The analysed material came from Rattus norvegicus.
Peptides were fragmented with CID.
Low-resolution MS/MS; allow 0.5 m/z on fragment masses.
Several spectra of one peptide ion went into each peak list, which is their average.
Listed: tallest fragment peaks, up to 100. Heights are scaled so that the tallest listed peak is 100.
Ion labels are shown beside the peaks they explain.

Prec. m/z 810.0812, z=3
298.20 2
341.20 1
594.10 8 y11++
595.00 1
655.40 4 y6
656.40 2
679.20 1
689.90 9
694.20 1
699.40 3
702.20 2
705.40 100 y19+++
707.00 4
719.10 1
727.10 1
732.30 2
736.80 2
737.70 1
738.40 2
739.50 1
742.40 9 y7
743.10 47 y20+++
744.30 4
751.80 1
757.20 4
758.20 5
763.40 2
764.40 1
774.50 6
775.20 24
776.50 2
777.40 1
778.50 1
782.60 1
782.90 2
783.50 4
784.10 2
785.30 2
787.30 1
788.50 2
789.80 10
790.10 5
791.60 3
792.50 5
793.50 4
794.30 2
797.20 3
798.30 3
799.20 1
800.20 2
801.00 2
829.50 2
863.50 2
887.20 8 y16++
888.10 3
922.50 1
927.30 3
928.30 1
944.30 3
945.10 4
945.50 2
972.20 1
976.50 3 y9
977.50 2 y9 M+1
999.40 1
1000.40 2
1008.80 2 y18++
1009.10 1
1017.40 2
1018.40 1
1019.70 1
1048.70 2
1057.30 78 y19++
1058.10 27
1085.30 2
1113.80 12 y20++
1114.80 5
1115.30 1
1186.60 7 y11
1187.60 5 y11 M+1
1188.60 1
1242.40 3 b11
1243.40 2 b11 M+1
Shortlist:
* TTLPQDC(cam)SNPKPIFSSPINGVR (almost certain, 99%)
Modifications: carbamidomethylation on C7; Elemental formula: C105H170N30O34S; Matched intensity: 58%; Bond coverage: 8 of 21; Order taken from the database: Q5-D6, C7-K11, P12-I13, F14-S15, P17-R22